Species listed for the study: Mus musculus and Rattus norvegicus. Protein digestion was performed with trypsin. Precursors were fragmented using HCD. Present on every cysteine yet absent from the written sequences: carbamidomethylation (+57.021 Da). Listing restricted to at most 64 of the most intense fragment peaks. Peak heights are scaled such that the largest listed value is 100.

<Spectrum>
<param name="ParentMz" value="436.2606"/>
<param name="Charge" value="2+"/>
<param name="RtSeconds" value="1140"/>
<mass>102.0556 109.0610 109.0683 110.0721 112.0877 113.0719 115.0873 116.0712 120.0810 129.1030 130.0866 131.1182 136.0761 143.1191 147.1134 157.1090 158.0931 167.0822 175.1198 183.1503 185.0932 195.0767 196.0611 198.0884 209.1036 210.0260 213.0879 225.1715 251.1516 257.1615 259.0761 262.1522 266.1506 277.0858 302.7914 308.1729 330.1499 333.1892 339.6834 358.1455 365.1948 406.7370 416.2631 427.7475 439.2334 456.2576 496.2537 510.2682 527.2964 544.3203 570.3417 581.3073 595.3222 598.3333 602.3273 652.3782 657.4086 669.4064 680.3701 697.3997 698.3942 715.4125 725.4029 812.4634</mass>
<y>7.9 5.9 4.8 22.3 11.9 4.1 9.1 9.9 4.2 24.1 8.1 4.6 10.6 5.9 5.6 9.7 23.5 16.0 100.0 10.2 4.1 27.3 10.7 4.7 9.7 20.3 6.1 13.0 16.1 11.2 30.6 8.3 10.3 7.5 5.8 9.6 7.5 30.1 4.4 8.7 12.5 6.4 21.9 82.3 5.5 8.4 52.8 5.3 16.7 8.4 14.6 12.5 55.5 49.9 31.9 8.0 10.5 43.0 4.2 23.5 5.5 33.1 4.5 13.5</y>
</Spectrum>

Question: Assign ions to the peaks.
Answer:
  175.1198 y1
  416.2631 y4
  602.3273 y6
  715.4125 y7
  456.2576 b4
  527.2964 b5
  598.3333 b6
  697.3997 b7
  157.1090 y1-H2O
  158.0931 y1-NH3
  257.1615 y2-NH3
  439.2334 b4-NH3
  510.2682 b5-NH3
  581.3073 b6-NH3
  680.3701 b7-NH3
  570.3417 a6
  669.4064 a7
  427.7475 parent-NH3^2+
  102.0556 imm(E)
  112.0877 imm(R-NH3)

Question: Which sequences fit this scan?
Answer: RLGEAAVR, 99%

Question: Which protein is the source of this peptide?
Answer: Methylcrotonoyl-CoA carboxylase subunit alpha, mitochondrial (Mccc1, Q5I0C3, Rattus norvegicus), residues 297 to 304.

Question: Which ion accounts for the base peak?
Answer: Ion y1 is the peak at m/z 175.1198: the last residue (R), charge 1+.

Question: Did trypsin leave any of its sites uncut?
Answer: n = 1; after R1.

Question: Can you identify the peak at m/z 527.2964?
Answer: The peak at m/z 527.2964 is assigned to b5, which represents the first 5 residues (RLGEA), charge 1+.